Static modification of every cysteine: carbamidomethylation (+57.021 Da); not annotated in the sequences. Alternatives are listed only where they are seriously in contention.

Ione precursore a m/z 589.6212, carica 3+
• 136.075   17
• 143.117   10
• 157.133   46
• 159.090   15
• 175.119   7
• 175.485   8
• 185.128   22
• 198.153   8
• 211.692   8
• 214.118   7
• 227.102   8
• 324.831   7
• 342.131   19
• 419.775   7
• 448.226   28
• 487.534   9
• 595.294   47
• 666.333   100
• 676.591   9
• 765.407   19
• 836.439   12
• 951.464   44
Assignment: AIAGYNPEDAVAFWSR
Conf.: very high
Alternatives: none in contention
Modified residues: none
Theoretical neutral mass: 1765.8424 Da
Error: -0.3 ppm
Intensity explained: 84%
Cleavages seen: 8 of 15
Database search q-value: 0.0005
Species: Flavobacterium johnsoniae
Precursor neutral mass: 1765.842 Da
Ion assignments:
136.075,imm. Y
157.133,a2
159.090,imm. W
175.119,y1
185.128,b2
227.102,internal PE
342.131,internal PED
448.226,y3
595.294,y4
666.333,y5
765.407,y6
836.439,y7
951.464,y8

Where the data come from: Derived from Flavobacterium johnsoniae. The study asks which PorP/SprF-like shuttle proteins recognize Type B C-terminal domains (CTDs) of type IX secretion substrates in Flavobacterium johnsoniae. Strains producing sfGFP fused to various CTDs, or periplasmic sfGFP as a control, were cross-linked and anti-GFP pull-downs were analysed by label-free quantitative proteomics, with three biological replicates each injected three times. Experimental condition: strain: CJ1827 (streptomycin-resistant derivative of ATCC 17061); material: cell lysate; medium: Casitone Yeast Extract (CYE); extract: anti-GFP co-immunoprecipitation after DSSO cross-linking. The proteins were cleaved with trypsin. The spectra were recorded on Q Exactive Plus. Note that fragments of known charge are reported as if singly charged.